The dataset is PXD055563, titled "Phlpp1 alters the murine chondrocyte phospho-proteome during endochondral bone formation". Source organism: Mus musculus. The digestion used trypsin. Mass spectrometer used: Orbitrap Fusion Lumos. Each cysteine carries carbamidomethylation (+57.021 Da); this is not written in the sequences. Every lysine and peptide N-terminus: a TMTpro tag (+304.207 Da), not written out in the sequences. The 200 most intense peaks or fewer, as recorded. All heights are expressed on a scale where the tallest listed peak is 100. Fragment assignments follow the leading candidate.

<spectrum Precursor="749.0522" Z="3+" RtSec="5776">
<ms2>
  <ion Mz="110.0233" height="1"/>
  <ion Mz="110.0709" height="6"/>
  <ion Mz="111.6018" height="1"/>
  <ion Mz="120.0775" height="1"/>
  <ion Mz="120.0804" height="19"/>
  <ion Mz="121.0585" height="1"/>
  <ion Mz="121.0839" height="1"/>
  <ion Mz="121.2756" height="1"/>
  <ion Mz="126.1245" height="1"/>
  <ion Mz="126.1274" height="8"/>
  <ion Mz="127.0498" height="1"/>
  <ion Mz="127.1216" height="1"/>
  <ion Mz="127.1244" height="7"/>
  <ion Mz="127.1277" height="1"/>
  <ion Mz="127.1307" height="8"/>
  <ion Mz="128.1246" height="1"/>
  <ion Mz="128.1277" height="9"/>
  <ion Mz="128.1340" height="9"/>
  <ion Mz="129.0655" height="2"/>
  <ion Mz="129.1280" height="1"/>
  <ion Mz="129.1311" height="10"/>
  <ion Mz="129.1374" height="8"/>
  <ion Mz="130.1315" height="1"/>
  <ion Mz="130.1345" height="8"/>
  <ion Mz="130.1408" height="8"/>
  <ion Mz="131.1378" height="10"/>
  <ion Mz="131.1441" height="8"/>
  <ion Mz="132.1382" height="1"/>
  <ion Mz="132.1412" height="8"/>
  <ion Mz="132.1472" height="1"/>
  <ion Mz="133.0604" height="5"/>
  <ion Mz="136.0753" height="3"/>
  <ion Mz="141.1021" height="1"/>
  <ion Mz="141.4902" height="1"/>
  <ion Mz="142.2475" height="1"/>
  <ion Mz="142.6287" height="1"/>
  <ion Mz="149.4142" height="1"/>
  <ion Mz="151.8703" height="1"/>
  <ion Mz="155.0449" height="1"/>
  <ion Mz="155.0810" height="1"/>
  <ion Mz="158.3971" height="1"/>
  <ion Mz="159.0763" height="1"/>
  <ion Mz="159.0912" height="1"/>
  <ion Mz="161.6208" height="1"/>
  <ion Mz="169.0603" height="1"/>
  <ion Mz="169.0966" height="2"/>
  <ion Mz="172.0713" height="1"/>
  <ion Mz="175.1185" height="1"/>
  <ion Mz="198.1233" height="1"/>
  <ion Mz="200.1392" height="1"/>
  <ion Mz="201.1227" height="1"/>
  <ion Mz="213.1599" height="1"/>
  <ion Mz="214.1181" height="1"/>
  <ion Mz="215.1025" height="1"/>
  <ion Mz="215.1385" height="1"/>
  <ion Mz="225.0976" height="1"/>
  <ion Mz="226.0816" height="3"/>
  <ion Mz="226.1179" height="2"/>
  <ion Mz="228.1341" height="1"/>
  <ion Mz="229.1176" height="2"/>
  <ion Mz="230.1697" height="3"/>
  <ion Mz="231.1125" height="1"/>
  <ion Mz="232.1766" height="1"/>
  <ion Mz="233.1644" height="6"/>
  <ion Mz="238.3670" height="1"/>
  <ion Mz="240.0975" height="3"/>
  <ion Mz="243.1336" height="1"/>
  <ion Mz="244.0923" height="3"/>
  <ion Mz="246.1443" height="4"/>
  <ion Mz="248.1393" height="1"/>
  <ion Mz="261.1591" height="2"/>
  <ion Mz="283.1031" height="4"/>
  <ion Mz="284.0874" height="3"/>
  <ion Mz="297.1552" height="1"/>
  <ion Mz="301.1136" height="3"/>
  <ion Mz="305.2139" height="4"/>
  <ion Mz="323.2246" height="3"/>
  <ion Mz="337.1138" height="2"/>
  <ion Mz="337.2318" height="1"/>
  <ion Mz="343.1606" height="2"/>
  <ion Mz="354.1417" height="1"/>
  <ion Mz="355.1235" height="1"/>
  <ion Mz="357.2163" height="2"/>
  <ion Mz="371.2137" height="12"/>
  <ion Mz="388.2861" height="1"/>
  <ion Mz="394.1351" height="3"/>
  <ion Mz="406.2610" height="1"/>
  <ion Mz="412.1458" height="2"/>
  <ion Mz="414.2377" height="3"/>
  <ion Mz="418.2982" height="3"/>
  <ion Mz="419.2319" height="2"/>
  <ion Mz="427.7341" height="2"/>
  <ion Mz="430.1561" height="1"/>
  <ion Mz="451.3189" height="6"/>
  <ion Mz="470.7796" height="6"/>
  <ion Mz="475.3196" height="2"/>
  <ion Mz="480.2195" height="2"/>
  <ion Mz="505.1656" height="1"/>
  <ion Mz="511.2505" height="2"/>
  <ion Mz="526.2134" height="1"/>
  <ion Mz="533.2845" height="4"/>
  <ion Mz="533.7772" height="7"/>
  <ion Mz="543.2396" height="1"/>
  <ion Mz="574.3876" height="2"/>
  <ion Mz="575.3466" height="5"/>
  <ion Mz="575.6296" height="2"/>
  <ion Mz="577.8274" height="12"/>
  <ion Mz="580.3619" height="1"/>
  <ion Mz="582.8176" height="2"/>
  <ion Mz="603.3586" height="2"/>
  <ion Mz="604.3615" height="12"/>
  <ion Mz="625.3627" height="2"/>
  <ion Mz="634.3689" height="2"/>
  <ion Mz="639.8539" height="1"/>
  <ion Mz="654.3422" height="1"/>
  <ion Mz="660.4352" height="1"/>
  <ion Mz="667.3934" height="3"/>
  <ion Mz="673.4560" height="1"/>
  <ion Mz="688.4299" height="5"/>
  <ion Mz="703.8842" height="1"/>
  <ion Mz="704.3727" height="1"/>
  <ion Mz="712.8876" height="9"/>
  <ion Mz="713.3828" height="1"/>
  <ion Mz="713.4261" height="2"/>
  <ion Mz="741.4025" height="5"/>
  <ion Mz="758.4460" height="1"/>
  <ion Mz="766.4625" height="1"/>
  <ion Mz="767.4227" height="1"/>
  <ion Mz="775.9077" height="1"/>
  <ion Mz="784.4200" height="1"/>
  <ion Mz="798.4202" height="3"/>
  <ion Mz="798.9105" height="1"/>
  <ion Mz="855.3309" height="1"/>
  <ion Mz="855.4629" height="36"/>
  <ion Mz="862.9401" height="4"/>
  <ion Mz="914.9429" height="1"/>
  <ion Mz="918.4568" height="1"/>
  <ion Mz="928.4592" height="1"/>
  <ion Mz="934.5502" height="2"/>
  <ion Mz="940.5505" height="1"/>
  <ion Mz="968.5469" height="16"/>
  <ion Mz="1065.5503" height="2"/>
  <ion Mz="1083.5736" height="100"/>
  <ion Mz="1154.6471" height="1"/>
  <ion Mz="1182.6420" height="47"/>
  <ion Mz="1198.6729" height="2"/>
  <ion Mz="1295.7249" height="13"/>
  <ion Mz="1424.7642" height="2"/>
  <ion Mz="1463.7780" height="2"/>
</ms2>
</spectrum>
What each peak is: b7 at 1083.5736, b8 at 1182.6420, b5 at 855.4629, Imm-F at 120.0804, b6 at 968.5469, b9 at 1295.7249, b4^2+ at 371.2137, b3 at 604.3615, reporter at 131.1378, reporter at 129.1311, reporter at 128.1340, b10^2+ at 712.8876, reporter at 128.1277, reporter at 126.1274, reporter at 132.1412, reporter at 131.1441, reporter at 129.1374, reporter at 130.1345, reporter at 130.1408, reporter at 127.1307, reporter at 127.1244, b7-NH3^2+ at 533.7772, internal FI-CO at 233.1644, Imm-H at 110.0709, b11^2+ at 741.4025, y2 at 246.1443, cleaved tag at 305.2139, b7-H2O^2+ at 533.2845, internal EGN-H2O at 283.1031, b13^2+ at 862.9401, b12^2+ at 798.4202, b1 at 418.2982, internal NE at 244.0923, internal EGN at 301.1136, internal NE-H2O at 226.0816, b5-H2O^2+ at 419.2319, b8-H2O^2+ at 582.8176, internal FI at 261.1591, b2 at 475.3196, internal NID at 343.1606, y2-NH3 at 229.1176, b11-H2O at 1463.7780, internal HNID at 480.2195, b10 at 1424.7642, internal GN at 172.0713, y2-H2O at 228.1341, internal LE at 243.1336, internal EGNE at 430.1561, a6 at 940.5505, b10-H2O^2+ at 703.8842, b14-NH3^2+ at 918.4568, b9-NH3^2+ at 639.8539, a8 at 1154.6471, b10-NH3^2+ at 704.3727, b10^2+ M+1 at 713.3828, internal VL at 213.1599, reporter at 130.1315, reporter at 132.1472, reporter at 129.1280, reporter at 132.1382, reporter at 126.1245, reporter at 127.1277, internal LE-CO at 215.1385, reporter at 128.1246, internal DV at 215.1025, Imm-F M+1 at 121.0839, reporter at 127.1216
Interpretation: LGEHNIDVLEGNEQFIN (almost certain)
PTMs: only the fixed ones; Monoisotopic mass: 2244.1347 Da; Precursor mass error: +0.0 ppm; Explained intensity: 77%; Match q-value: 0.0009; From protein: Trypsin (P00761); Position in protein: 58-74; Taxon: Sus scrofa; Order taken from the database: Q14-F15, I16-N17